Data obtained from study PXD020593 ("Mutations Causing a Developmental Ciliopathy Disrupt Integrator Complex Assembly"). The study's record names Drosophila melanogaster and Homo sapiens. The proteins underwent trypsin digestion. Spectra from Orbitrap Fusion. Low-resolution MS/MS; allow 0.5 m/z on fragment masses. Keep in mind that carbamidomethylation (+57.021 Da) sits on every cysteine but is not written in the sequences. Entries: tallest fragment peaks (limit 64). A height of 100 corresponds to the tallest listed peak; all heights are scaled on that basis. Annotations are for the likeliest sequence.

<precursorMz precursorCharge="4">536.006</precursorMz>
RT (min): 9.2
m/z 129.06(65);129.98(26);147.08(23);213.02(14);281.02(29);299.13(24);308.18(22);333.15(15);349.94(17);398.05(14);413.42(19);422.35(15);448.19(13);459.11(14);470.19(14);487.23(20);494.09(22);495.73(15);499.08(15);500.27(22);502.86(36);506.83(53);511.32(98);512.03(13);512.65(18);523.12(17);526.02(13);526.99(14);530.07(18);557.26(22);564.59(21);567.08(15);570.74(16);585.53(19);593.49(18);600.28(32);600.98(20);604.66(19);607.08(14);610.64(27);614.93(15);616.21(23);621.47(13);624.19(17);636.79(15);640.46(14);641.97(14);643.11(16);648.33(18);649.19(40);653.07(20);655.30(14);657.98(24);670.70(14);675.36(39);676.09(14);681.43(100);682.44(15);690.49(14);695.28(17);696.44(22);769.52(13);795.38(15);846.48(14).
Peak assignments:
y1 +K 147.08
y3 +SV 333.15
y4 +H 470.19
y5 +S 557.26
y7 +TH 795.38
y11++ 600.28
y12++ +D 657.98
y17+++ 649.19
y18+++ +P 681.43
y1-H2O 129.06
Match: VPDHHQLDSDTTTHSHSVK, secure
Modifications: none | Explained intensity: 24% | Bonds covered: 9 of 18 | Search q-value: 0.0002 | Protein: Toutatis, isoform E (tou, A8DYA3) | Protein's organism: Drosophila melanogaster | Measured neutral mass: 2139.995 Da | Order not shown by the fragments: D3-L7, S9-T12, T13-H14, S17-V18